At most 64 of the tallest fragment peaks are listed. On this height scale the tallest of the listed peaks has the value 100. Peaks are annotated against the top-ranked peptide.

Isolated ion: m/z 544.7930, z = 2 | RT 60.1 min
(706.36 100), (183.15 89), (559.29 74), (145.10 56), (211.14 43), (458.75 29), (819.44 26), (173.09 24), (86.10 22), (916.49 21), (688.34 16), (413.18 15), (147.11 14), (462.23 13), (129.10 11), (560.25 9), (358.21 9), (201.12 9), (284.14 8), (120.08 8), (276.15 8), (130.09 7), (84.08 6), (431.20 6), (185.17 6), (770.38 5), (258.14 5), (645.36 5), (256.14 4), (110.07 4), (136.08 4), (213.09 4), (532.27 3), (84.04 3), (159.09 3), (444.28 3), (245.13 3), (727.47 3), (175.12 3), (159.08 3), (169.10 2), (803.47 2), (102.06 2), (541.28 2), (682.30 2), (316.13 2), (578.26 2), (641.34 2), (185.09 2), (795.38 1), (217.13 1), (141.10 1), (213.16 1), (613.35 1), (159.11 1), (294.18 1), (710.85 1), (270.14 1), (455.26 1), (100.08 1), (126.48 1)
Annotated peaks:
  147.11 y1 +K
  276.15 y2 +E
  462.23 y3 +W
  559.29 y4 +P
  706.36 y5 +F
  819.44 y6 +I
  916.49 y7 +P
  458.75 y7++
  173.09 b2 +TA
  270.14 b3 +P
  129.10 y1-H2O
  130.09 y1-NH3
  258.14 y2-H2O
  541.28 y4-H2O
  688.34 y5-H2O
  145.10 a2
  141.10 internal-AP-CO
  169.10 internal-AP
  183.15 internal-PI-CO
  211.14 internal-PI
  217.13 internal-FP-CO
  245.13 internal-FP
  256.14 internal-PW-CO
  284.14 internal-PW
  316.13 internal-WE
  358.21 internal-PIF
  413.18 internal-PWE
  455.26 internal-PIFP
  560.25 internal-FPWE
  84.04 imm E-H2O
  84.08 imm K-NH3
  86.10 imm L/I
  102.06 imm E
  120.08 imm F
  159.09 imm W
Peptide: TAPIFPWEK
Confidence in the match: 99%
Mods: none
Calculated mass: 1087.5702 Da
Error: +1.1 ppm
Matched intensity: 89%
Backbone bonds with an ion: 7 of 8
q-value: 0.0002
Organism: Sordaria macrospora

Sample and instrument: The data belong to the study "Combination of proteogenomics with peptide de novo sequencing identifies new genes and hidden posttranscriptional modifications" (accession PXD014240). Derived from Sordaria macrospora. Recorded for this sample: strain: R19027 (wild type); genotype: wild type; genome: PRJNA391581; material: mycelium; time: 7 days; medium: BMM liquid medium; method: trypsin digestion, pH 8. Enzyme used for proteolysis: trypsin.